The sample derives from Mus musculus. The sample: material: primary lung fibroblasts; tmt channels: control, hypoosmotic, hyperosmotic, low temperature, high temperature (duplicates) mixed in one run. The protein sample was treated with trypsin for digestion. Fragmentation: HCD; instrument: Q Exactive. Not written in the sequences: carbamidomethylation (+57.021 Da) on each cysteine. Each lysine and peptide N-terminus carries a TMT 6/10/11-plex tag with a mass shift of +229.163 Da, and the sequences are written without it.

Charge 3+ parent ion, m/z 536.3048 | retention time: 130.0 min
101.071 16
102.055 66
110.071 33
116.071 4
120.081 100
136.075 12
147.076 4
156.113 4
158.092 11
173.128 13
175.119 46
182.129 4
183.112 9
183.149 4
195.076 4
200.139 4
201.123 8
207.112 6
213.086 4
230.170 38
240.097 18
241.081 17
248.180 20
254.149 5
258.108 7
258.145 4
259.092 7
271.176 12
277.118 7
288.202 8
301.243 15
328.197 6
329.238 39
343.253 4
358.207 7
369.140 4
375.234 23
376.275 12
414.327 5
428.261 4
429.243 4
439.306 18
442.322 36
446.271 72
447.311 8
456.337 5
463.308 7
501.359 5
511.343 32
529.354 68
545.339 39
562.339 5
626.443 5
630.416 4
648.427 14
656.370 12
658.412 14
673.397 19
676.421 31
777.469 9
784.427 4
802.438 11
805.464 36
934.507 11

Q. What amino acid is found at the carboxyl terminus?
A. Arginine, symbol R.

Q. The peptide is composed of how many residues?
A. Residues: 12.

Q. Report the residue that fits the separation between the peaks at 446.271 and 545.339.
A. Here the gap is 99.068, a match for valine (V) with its residue mass of 99.068.

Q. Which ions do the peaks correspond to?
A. Q immonium (101.071), E immonium (102.055), F immonium (120.081), y1-NH3 (158.092), internal IS-CO (173.128), y1 (175.119), internal IS-H2O (183.112), internal IS (201.123), tag ion (230.170), internal EQ-H2O (240.097), internal EE-H2O (241.081), internal EQ (258.108), internal VAS (258.145), internal EE (259.092), y2-NH3 (271.176), internal FE (277.118), y2 (288.202), a1 (301.243), y6-H2O²⁺ (328.197), b1 (329.238), y3-NH3 (358.207), y3 (375.234), a2 (414.327), y4-H2O (428.261), y4-NH3 (429.243), b2 (442.322), y4 (446.271), a3 (501.359), b3-H2O (511.343), b3 (529.354), y5 (545.339), a4 (648.427), y6-NH3 (656.370), b4-H2O (658.412), y6 (673.397), b4 (676.421), a5 (777.469), y7-H2O (784.427), y7 (802.438), b5 (805.464), b6 (934.507)

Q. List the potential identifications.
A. VISFEEQVASIR, 0.99

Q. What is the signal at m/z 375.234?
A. The peak at m/z 375.234 belongs to y3, i.e. the last 3 residues (SIR), charge 1+.

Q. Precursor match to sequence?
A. That is an error of -0.2 ppm, since the calculated m/z is 536.3049.